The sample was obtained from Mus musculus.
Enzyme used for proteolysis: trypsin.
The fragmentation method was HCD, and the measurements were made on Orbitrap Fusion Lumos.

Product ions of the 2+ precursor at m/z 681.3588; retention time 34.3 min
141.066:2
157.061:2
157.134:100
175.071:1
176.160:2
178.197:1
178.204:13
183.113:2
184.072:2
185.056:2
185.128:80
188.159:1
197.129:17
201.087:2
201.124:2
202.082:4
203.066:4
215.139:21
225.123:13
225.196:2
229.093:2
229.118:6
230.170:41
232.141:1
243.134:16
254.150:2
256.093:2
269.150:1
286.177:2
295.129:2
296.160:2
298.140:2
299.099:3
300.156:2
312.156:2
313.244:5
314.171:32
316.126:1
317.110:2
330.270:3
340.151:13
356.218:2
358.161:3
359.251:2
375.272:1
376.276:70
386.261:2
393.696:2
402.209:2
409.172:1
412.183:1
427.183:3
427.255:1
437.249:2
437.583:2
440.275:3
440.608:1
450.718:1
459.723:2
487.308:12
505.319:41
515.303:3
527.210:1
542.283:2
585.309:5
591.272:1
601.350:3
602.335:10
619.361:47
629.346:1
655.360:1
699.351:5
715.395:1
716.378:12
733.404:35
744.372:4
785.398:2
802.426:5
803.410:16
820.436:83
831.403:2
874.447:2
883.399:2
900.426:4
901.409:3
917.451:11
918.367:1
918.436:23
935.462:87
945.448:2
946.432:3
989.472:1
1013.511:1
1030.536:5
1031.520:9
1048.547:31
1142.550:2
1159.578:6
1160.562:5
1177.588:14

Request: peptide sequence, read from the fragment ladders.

Precursor (2+) at m/z 681.3588: neutral mass 1360.703 Da.

Reading from the C-terminal end, the y series starts at water plus a proton (19.018):
y1 376.276: +357.258 = K(+229.16)
y2 505.319: +129.043 = E
y3 619.361: +114.042 = N
y4 733.404: +114.043 = N
y5 820.436: +87.032 = S
y6 935.462: +115.026 = D
y7 1048.547: +113.085 = L/I
y8 1177.588: +129.041 = E
Subtract the last y ion from the whole peptide (MH+): 184.12 = a gap, perhaps A + L/I

b series | from N-terminus | start H+ (1.007):
b2 185.128: +184.121 = a gap, perhaps A + L/I
b3 314.171: +129.043 = E
b4 427.255: +113.084 = L/I
b5 542.283: +115.028 = D

Partial sequence: [184.121 Da]ELDSNNEK[+229.1629]. Leu and Ile weigh the same, so both are written L.

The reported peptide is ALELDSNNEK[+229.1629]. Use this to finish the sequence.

Gap 184.121 -> AL (184.121)
The whole peptide comes to 1360.704 Da, against 1360.703 measured.

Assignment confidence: 0.99
Peak annotations: 376.276 y1; 505.319 y2; 619.361 y3; 733.404 y4; 820.436 y5; 935.462 y6; 1048.547 y7; 1177.588 y8; 185.128 b2; 314.171 b3; 427.255 b4; 542.283 b5; 359.251 y1-17; 487.308 y2-18; 601.350 y3-18; 602.335 y3-17; 715.395 y4-18; 716.378 y4-17; 802.426 y5-18; 803.410 y5-17; 402.209 y5-17^2+; 917.451 y6-18; 918.436 y6-17; 459.723 y6-17^2+; 1030.536 y7-18; 1031.520 y7-17; 1159.578 y8-18; 1160.562 y8-17; 296.160 b3-18; 157.134 a2; 286.177 a3; 175.071 internal-DS-28; 184.072 internal-SN-18; 185.056 internal-DS-18; 201.124 internal-LD-28; 202.082 internal-SN; 203.066 internal-DS; 215.139 internal-LE-28; 225.123 internal-LE-18; 229.093 internal-NN; 229.118 internal-LD; 243.134 internal-LE; 299.099 internal-DSN-18; 316.126 internal-SNN; 317.110 internal-DSN; 340.151 internal-ELD-18; 356.218 internal-LEL; 358.161 internal-ELD; 230.170 whole tag